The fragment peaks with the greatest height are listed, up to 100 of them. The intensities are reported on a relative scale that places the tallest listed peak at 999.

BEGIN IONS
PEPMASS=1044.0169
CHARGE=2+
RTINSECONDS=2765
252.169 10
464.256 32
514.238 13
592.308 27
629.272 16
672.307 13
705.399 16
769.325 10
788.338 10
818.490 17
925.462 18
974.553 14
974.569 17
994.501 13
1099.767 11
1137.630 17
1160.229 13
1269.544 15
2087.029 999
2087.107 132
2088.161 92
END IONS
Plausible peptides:
1. THQFDASYYGVLLQYPGK: 0.90
PTMs: none | Molecular formula: C98H139N23O28 | Explained intensity: 78% | Backbone bonds with an ion: 8 of 17 | Source protein: glycine dehydrogenase (aminomethyl-transferring) (gcvP, A0A3M7TGG4) | Residues whose order the peaks leave open: T1-F4, A6-Y8, G10-V11, Y15-K18
Peaks accounted for: 464.256 y4, 514.238 b4, 592.308 y5, 629.272 b5, 705.399 y6, 769.325 b7-H2O, 818.490 y7, 974.569 y9, 1137.630 y10, 1269.544 b11, 2087.029 precursor

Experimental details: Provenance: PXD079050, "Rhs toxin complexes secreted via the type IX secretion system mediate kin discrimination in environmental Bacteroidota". Source species: Chryseobacterium nematophagum. Proteins were cut into peptides with trypsin. Spectra from timsTOF HT.